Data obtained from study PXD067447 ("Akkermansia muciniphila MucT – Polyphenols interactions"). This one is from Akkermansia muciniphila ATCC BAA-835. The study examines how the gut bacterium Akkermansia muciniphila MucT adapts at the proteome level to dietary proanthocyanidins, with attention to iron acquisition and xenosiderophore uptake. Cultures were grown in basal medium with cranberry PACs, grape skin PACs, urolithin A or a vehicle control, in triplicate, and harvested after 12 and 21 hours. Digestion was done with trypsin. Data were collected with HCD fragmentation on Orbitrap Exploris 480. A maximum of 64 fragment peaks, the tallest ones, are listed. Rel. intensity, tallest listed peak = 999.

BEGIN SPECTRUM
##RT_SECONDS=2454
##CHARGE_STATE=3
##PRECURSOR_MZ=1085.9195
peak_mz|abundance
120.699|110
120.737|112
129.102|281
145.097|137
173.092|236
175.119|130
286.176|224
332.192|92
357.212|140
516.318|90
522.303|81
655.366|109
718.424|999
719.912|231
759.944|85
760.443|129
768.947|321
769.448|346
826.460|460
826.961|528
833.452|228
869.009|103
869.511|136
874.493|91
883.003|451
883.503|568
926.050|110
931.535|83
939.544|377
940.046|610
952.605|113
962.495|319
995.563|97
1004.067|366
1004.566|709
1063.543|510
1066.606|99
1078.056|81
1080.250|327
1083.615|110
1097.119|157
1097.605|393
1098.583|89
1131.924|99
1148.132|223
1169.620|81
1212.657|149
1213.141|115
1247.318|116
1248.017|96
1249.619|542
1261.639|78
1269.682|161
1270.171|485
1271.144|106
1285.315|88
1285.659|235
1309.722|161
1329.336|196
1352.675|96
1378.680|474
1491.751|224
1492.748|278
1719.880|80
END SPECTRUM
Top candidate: VKNIVRELNNEKVDILEWTEDPVTFVR - confident
Modified residues: none
Calculated monoisotopic mass: 3254.7299 Da
Error: +2.1 ppm
Intensity explained: 59%
Bonds covered: 12 of 26
Protein's organism: Akkermansia muciniphila
Marked peaks: 175.119 is y(1); 522.303 is y(4); 655.366 is b(11) 2+; 718.424 is y(6); 759.944 is b(13)-H2O 2+; 760.443 is b(13)-H2O 2+ isotope; 768.947 is b(13) 2+; 769.448 is b(13) 2+ isotope; 826.460 is b(14) 2+; 826.961 is b(14) 2+ isotope; 833.452 is y(7); 874.493 is b(15)-NH3 2+; 883.003 is b(15) 2+; 883.503 is b(15) 2+ isotope; 939.544 is b(16) 2+; 940.046 is b(16) 2+ isotope; 962.495 is y(8); 1004.067 is b(17) 2+; 1004.566 is b(17) 2+ isotope; 1063.543 is y(9); 1080.250 is precursor-NH3 3+; 1249.619 is y(10); 1309.722 is b(11); 1491.751 is y(12); 1492.748 is y(12) isotope
Probably co-isolated: TAIAMDTMIAQAEQNRLAEEGKLPDHQPLYNIYVAIGQK, 4+, precursor 1086.06. Ions: 173.092 is b(2); 286.176 is b(3); 332.192 is y(3); 357.212 is b(4); 516.318 is y(5)